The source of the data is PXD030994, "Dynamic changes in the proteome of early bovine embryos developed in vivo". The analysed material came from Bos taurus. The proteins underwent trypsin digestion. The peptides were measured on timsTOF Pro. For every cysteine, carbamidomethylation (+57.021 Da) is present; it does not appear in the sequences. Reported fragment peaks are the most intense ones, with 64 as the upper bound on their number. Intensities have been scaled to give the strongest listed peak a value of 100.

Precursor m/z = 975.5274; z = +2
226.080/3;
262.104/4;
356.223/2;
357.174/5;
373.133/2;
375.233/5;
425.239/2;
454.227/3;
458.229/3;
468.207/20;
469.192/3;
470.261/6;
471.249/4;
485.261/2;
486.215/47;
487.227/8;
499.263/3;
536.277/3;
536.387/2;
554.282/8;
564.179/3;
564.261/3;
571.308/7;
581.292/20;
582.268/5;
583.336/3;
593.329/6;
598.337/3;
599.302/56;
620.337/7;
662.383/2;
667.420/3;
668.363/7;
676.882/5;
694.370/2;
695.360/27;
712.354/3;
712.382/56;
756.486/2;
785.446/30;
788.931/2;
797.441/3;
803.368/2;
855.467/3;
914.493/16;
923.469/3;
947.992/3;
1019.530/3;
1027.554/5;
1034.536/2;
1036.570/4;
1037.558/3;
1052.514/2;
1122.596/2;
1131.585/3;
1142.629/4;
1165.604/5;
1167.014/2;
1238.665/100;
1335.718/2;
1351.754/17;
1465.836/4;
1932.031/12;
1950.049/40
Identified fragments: 375.233 (y_3 +SLR), 785.446 (y_7), 914.493 (y_8 +E), 571.308 (y_10++ +NL), 1238.665 (y_11 +P), 1351.754 (y_12 +L), 797.441 (y_14++ +EI), 357.174 (b_3 +ELN), 486.215 (b_4 +E), 599.302 (b_5 +I), 712.382 (b_6 +L), 923.469 (b_8 +PN), 1036.570 (b_9 +L), 1165.604 (b_10 +E), 788.931 (y_14-NH3++), 468.207 (b_4-H2O), 469.192 (b_4-NH3), 581.292 (b_5-H2O), 582.268 (b_5-NH3), 694.370 (b_6-H2O), 695.360 (b_6-NH3), 1019.530 (b_9-NH3), 1950.049 (prec), 454.227 (int PNLE), 470.261 (int LNEI)
Match: ELNEILPNLEPEALSLR
Conf.: very strong, 99%
Also possible: none
Modified residues: none; Formula: C86H144N22O29; Precursor error: -3.4 ppm; Bond coverage: 9 of 16; Organism: Bos taurus; Residues whose order the peaks leave open: E1-N3, P11-L14, S15-R17